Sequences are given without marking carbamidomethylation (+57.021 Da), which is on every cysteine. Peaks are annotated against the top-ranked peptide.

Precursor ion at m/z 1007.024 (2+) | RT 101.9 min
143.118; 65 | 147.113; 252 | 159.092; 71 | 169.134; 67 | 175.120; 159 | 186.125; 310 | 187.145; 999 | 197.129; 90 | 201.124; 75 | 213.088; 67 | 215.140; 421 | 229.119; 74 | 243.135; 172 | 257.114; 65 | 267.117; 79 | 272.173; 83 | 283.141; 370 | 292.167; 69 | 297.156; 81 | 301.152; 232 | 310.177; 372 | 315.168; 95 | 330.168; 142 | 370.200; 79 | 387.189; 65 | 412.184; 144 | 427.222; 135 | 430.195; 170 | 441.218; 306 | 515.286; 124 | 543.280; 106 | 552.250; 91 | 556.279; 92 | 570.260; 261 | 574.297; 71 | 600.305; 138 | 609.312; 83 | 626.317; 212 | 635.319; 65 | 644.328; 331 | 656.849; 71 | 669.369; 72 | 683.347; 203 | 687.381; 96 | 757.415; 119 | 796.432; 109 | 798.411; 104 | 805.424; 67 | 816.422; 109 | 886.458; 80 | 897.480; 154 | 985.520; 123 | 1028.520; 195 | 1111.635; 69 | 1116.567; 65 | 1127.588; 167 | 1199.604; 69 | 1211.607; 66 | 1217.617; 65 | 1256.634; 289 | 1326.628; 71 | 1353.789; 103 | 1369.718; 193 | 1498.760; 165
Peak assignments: 147.113 (y1+ +K), 310.177 (y2+ +Y), 441.218 (y3+ +M), 570.260 (y4+ +E), 683.347 (y5+ +L), 796.432 (y6+ +L), 897.480 (y7+ +T), 1028.520 (y8+ +M), 1127.588 (y9+ +V), 1256.634 (y10+ +E), 1369.718 (y11+ +I), 1498.760 (y12+ +E), 215.140 (b2+ +TI), 330.168 (b3+ +D), 387.189 (b4+ +G), 515.286 (b5+ +K), 644.328 (b6+ +E), 757.415 (b7+ +I), 886.458 (b8+ +E), 985.520 (b9+ +V), 1116.567 (b10+ +M), 1217.617 (b11+ +T), 609.312 (b11++), 292.167 (y2-H2O+), 552.250 (y4-H2O+), 805.424 (y13-NH3++), 197.129 (b2-H2O+), 626.317 (b6-H2O+), 1199.604 (b11-H2O+), 600.305 (b11-H2O++), 656.849 (b12-H2O++), 187.145 (a2+), 186.125 (internal-GK), 201.124 (internal-ID-CO), 229.119 (internal-ID), 243.135 (internal-EI), 297.156 (internal-GKE-H2O), 301.152 (internal-DGK), 315.168 (internal-GKE), 430.195 (internal-DGKE)
Peptide call: TIDGKEIEVMTLLEMYK [near certain, 99%]
Modified residues: none
Protein match: Nitrite oxidoreductase subunit A (narG, Q1PZD8)
Location: 470-486

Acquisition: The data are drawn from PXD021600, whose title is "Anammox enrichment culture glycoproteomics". The study covers Candidatus Kuenenia stuttgartensis and Candidatus Brocadia sapporoensis. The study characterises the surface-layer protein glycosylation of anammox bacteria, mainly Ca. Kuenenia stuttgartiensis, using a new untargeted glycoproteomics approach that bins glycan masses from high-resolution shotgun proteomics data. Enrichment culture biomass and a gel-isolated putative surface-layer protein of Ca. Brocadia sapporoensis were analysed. Sample conditions: material: enrichment culture biomass. The proteins were cleaved with trypsin. Instrument used: Q Exactive. Fragmentation used: HCD.